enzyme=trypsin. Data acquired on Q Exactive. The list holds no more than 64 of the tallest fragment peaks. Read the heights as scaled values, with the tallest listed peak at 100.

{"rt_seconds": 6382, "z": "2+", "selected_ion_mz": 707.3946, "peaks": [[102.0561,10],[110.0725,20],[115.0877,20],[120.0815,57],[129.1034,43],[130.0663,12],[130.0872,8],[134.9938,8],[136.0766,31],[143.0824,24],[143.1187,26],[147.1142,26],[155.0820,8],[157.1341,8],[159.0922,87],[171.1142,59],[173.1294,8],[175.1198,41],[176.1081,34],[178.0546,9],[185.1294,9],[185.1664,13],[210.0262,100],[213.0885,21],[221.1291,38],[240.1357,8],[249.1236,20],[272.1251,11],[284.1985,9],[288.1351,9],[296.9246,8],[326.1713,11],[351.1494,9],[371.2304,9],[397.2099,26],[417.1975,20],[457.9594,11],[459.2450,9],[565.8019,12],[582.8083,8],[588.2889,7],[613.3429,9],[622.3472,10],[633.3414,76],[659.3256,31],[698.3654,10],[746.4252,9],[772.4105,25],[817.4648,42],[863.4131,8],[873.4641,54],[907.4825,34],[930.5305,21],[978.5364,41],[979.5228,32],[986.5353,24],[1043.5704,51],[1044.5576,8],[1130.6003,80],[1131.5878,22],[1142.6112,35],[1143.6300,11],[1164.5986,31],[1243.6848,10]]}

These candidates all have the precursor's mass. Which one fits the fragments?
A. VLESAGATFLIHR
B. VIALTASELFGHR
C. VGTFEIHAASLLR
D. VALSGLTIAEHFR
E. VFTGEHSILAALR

Answer D: VALSGLTIAEHFR. b and y ions matched: 1 for A, 4 for B, 1 for C, 15 for D and 1 for E.

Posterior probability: 99%
Ions assigned: 102.0561 -> imm E, 110.0725 -> imm H, 120.0815 -> imm F, 143.1187 -> a2, 171.1142 -> b2, 175.1198 -> y1, 284.1985 -> b3, 371.2304 -> b4, 459.2450 -> y3, 565.8019 -> y10^2, 588.2889 -> y4, 613.3429 -> y11-H2O^2, 622.3472 -> y11^2, 659.3256 -> y5, 772.4105 -> y6, 873.4641 -> y7, 986.5353 -> y8, 1043.5704 -> y9, 1130.6003 -> y10, 1243.6848 -> y11
Apparently also in the isolation window: AAEPDIAIPVFDR/2 at m/z 707.37, with 143.0824 -> b2, 272.1251 -> b3, 633.3414 -> y5, 746.4252 -> y6, 817.4648 -> y7